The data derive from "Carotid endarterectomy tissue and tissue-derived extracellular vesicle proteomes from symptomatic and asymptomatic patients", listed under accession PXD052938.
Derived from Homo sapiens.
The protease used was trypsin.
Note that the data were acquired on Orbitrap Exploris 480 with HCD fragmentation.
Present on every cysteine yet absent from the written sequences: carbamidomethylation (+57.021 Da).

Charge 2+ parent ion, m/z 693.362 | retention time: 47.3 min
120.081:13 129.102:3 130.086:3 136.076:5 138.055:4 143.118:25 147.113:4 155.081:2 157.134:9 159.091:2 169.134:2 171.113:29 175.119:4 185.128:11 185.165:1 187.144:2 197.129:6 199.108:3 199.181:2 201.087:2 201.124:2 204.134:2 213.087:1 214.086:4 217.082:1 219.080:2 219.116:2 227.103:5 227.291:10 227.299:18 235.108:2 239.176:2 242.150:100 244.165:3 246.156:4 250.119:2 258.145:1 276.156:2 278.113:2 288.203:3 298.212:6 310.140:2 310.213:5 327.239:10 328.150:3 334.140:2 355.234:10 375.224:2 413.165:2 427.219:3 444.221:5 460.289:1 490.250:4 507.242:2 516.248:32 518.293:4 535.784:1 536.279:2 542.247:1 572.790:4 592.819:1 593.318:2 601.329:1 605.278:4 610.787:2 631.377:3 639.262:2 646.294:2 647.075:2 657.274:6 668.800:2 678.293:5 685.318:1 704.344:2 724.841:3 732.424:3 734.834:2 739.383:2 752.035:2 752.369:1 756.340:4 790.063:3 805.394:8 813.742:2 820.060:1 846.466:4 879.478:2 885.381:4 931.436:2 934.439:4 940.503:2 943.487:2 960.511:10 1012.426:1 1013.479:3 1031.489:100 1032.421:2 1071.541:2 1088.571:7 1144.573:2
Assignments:
147.113  y(1)
276.156  y(2)
375.224  y(3)
490.250  y(4)
605.278  y(5)
704.344  y(6)
805.394  y(7)
934.439  y(8)
1031.489  y(9)
516.248  y(9)^2
1144.573  y(10)
572.790  y(10)^2
171.113  b(2)
242.150  b(3)
355.234  b(4)
129.102  y(1)-H2O
130.086  y(1)-NH3
258.145  y(2)-H2O
1013.479  y(9)-H2O
507.242  y(9)-H2O^2
143.118  a(2)
327.239  a(4)
199.108  int. PE-CO
201.124  int. TV
227.103  int. PE
310.140  int. PET-H2O
328.150  int. PET
427.219  int. PETV
542.247  int. PETVD
657.274  int. PETVDD
Matches: {"GIALPETVDDVEK": "99%"}
Modifications: none
Formula: C60H100N14O23
Cleavages seen: 11 of 12
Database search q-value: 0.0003
Protein match: Solute carrier family 22 member 3 (SLC22A3, O75751)
Position in protein: 522-534
Observed mass: 1384.709 Da
Order not fixed by the main ion series: G1-I2
Apparently also in the isolation window: ALLQNNTLTELR (2+), giving y(1) 175.119, b(2) 185.128, y(2) 288.203, b(3) 298.212, y(4) 518.293, y(5) 631.377, y(6) 732.424, y(7) 846.466, y(8) 960.511, y(9) 1088.571